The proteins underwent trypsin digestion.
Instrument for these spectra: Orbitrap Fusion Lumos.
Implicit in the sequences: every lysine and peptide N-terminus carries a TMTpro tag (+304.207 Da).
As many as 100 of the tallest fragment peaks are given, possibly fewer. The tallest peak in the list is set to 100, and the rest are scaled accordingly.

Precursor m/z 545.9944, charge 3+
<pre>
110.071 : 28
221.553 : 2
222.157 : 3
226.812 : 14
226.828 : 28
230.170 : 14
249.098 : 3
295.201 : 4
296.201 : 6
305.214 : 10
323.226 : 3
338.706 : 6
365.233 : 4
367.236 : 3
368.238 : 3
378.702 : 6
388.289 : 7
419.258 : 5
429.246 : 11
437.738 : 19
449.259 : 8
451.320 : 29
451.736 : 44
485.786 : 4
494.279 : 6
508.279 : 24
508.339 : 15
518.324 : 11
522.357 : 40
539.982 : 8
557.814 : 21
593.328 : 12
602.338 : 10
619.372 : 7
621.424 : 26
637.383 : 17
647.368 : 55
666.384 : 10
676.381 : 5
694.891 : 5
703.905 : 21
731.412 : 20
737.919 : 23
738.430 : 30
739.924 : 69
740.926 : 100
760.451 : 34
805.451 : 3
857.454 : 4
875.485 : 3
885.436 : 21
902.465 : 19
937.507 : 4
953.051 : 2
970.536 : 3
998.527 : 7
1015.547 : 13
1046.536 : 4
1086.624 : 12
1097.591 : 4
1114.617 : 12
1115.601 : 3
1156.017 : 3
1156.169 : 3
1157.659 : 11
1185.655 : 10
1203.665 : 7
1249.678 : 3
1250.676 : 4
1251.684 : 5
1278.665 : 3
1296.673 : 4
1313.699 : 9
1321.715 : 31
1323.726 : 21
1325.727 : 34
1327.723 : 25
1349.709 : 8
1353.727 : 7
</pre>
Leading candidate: no reliable match